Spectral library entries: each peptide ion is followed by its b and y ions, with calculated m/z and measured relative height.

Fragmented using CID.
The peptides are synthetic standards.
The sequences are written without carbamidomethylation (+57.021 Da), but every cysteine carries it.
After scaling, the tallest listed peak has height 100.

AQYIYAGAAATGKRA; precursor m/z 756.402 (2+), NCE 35
246.156 / 3 <y2>
363.166 / 29 <b3>
374.251 / 2 <y3>
431.272 / 9 <y4>
437.249 / 2 <y10++>
476.250 / 11 <b4>
518.780 / 10 <y11++>
532.320 / 16 <y5>
575.322 / 14 <y12++>
603.357 / 26 <y6>
633.828 / 4 <b13++>
639.314 / 17 <b5>
656.854 / 66 <y13++>
674.394 / 44 <y7>
710.351 / 36 <b6>
711.878 / 25 <b14++>
720.883 / 18 <y14++>
745.432 / 17 <y8>
767.372 / 1 <b7>
802.453 / 82 <y9>
838.409 / 9 <b8>
873.490 / 66 <y10>
909.446 / 6 <b9>
980.484 / 4 <b10>
1036.553 / 100 <y11>
1081.531 / 3 <b11>
1149.637 / 21 <y12>
1266.648 / 1 <b13>
1312.701 / 15 <y13>

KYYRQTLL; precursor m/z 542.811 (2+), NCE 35
245.186 / 3 <y2>
292.166 / 3 <b2>
370.198 / 1 <b5++>
420.722 / 7 <b6++>
455.229 / 11 <b3>
477.264 / 100 <b7++>
478.764 / 4 <y7++>
611.330 / 3 <b4>
630.393 / 5 <y5>
739.389 / 3 <b5>
793.457 / 31 <y6>
840.436 / 4 <b6>
953.520 / 3 <b7>
956.520 / 54 <y7>

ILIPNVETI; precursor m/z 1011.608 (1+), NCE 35
551.355 / 1 <b5>
650.424 / 11 <b6>
672.356 / 100 <y6>
779.466 / 11 <b7>
785.440 / 15 <y7>
880.514 / 12 <b8>

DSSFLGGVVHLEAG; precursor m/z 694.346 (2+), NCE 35
276.119 / 2 <y3>
290.098 / 1 <b3>
389.203 / 4 <y4>
391.214 / 3 <y8++>
419.725 / 3 <y9++>
437.167 / 6 <b4>
476.267 / 2 <y10++>
500.248 / 3 <b10++>
526.262 / 19 <y5>
549.801 / 3 <y11++>
550.251 / 40 <b5>
556.790 / 6 <b11++>
593.317 / 11 <y12++>
607.272 / 42 <b6>
621.312 / 100 <b12++>
625.330 / 26 <y6>
636.833 / 6 <y13++>
656.830 / 91 <b13++>
664.294 / 12 <b7>
724.399 / 8 <y7>
763.362 / 25 <b8>
781.420 / 22 <y8>
838.442 / 84 <y9>
862.430 / 14 <b9>
951.526 / 30 <y10>
999.489 / 11 <b10>
1098.594 / 4 <y11>
1112.573 / 9 <b11>
1185.626 / 2 <y12>
1241.616 / 34 <b12>

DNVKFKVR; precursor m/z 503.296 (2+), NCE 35
175.119 / 58 <y1>
229.124 / 6 <b4++>
230.077 / 35 <b2>
274.187 / 10 <y2>
302.658 / 3 <b5++>
329.146 / 23 <b3>
339.227 / 13 <y5++>
388.761 / 23 <y6++>
402.282 / 26 <y3>
416.240 / 13 <b7++>
445.782 / 100 <y7++>
457.241 / 13 <b4>
549.351 / 84 <y4>
604.309 / 13 <b5>
677.446 / 61 <y5>
732.404 / 3 <b6>
776.514 / 10 <y6>
831.472 / 19 <b7>